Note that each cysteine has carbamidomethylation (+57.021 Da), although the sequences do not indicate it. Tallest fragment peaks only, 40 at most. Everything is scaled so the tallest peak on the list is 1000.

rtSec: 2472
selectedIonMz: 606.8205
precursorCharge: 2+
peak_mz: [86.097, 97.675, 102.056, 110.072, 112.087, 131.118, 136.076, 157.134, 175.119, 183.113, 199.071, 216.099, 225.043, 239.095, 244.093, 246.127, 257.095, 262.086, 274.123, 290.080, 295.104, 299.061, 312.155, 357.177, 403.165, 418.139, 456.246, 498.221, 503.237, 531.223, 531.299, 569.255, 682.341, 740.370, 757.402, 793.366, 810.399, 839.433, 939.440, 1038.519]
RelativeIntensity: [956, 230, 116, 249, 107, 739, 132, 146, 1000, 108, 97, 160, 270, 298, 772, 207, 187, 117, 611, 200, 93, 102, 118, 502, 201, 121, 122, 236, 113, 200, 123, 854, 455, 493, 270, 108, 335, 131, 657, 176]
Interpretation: NELVPERAER (very strong, 99%)
PTMs: none
Chemical formula: C50H85N17O18
Monoisotopic mass: 1211.6258 Da
Mass error: +0.5 ppm
Intensity explained: 44%
Bond coverage: 5 of 9
Protein's organism: Leishmania tarentolae
Neutral mass: 1211.626 Da
Fragment matches:
175.119 → y1
531.299 → y4
757.402 → y6
244.093 → b2
357.177 → b3
456.246 → b4
682.341 → b6
1038.519 → b9
740.370 → y6-NH3
839.433 → y7-NH3
216.099 → a2
86.097 → imm L/I
102.056 → imm E
112.087 → imm R-NH3

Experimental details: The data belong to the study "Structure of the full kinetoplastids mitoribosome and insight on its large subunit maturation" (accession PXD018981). Species listed for the study: Leishmania tarentolae and Trypanosoma cruzi cruzi. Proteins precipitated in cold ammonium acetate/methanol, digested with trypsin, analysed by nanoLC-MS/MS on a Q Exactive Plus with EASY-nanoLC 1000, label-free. The proteins underwent trypsin digestion. The technique used to fragment the peptides was HCD.